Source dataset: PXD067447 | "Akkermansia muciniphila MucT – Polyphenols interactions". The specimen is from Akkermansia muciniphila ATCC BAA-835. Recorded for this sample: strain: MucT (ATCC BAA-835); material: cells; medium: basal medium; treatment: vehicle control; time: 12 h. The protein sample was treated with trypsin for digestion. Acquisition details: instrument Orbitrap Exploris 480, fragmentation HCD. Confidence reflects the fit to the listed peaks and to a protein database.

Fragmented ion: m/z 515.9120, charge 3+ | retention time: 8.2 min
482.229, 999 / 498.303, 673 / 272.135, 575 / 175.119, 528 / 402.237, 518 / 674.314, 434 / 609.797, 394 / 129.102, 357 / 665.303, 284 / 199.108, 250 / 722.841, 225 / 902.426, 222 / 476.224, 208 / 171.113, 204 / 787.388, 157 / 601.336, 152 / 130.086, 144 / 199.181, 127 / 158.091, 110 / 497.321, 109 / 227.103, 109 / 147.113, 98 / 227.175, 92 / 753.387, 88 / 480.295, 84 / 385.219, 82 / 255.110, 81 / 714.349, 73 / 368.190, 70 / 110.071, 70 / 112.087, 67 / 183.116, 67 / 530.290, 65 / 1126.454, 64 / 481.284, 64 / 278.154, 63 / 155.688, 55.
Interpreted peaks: y1 147.11, y4 402.24, y5 530.29, y6 601.34, y8 787.39, y9 902.43, y12^2+ 609.80, y13^2+ 674.31, y14^2+ 722.84, y14^3+ 482.23, b2 199.11, y1-18 129.10, y1-17 130.09, y13-18^2+ 665.30, a2 171.11
Proposed peptide: TPEGMKDGEAQPSAK (prob. 0.99)
Modified residues: none
Elemental formula: C63H104N18O25S
Theoretical neutral mass: 1544.7141 Da
Bonds covered: 9 of 14
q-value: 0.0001
Source protein: Efflux transporter, RND family, MFP subunit (Amuc_2041, B2UP80)
Position in protein: 405-419
Neutral mass: 1544.714 Da
Order not fixed by the main ion series: G4-K6, G8-E9, P12-A14